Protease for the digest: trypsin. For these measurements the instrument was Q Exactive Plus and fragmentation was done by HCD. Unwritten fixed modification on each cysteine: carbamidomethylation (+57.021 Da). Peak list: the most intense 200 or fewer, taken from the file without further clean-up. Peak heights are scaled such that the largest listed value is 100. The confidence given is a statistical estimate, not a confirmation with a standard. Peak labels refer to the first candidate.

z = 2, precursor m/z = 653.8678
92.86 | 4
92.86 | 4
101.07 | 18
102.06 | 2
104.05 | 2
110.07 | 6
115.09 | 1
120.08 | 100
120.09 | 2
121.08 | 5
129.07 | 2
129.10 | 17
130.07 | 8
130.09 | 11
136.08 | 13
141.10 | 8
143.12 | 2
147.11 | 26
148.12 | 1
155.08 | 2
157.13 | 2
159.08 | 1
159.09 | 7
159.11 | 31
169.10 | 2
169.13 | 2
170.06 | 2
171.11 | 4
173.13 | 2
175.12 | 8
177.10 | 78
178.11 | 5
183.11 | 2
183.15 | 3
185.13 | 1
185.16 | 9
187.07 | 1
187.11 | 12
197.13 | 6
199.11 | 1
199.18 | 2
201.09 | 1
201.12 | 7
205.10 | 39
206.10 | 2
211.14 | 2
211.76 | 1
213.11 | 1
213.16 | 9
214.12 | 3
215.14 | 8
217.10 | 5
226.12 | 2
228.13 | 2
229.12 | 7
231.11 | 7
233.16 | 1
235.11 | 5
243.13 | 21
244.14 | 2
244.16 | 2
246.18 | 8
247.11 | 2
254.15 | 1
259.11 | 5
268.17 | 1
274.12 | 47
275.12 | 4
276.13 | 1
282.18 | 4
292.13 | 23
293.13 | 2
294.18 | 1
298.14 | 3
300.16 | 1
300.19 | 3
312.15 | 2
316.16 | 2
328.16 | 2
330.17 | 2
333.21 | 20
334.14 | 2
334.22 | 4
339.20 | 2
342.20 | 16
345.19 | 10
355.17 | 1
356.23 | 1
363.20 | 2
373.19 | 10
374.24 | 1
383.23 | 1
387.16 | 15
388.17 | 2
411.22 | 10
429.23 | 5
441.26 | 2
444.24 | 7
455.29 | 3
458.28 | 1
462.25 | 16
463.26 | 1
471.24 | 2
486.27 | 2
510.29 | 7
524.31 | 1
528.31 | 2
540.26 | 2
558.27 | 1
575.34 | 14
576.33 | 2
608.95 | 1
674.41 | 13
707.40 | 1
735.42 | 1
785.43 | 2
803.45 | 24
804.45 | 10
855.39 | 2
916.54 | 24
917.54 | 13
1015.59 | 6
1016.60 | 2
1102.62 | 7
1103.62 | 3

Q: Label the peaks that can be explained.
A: 147.11: y1 +K | 246.18: y2 +V | 333.21: y3 +S | 462.25: y4 +E | 575.34: y5 +I | 674.41: y6 +V | 803.45: y7 +E | 916.54: y8 +L | 205.10: b2 +GF | 292.13: b3 +S | 129.10: y1-H2O | 130.09: y1-NH3 | 444.24: y4-H2O | 274.12: b3-H2O | 373.19: b4-H2O | 486.27: b5-H2O | 177.10: a2 | 159.11: internal-SV-CO | 169.10: internal-SV-H2O | 185.16: internal-VL-CO | 187.11: internal-SV | 201.12: internal-EV-CO | 213.16: internal-VL | 215.14: internal-LE-CO | 217.10: internal-FS-H2O | 229.12: internal-EV | 235.11: internal-FS | 243.13: internal-LE | 282.18: internal-SVL-H2O | 300.19: internal-SVL | 312.15: internal-IES-H2O | 330.17: internal-IES | 342.20: internal-VLE | 429.23: internal-SVLE | 455.29: internal-LEVI | 471.24: internal-EVIE | 102.06: immonium E | 120.08: immonium F | 121.08: immonium F 13C | 148.12: y1 13C | 178.11: a2 13C | 206.10: b2 13C | 244.14: internal-LE 13C | 275.12: b3-H2O 13C | 293.13: b3 13C | 334.22: y3 13C | 463.26: y4 13C | 804.45: y7 13C | 917.54: y8 13C

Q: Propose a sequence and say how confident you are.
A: GFSVLEVIESVK, 99%

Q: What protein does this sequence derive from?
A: UDP-glucose 4-epimerase (galE, A0ABX6ELG7, Methylocystis rosea), residues 257 to 268.

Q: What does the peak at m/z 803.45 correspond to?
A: m/z 803.45 = y7; the last 7 residues (EVIESVK), charge 1+.

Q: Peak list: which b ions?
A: b2 and b3.

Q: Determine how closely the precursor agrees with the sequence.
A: Error in ppm: +2.3 (calculated m/z 653.8663).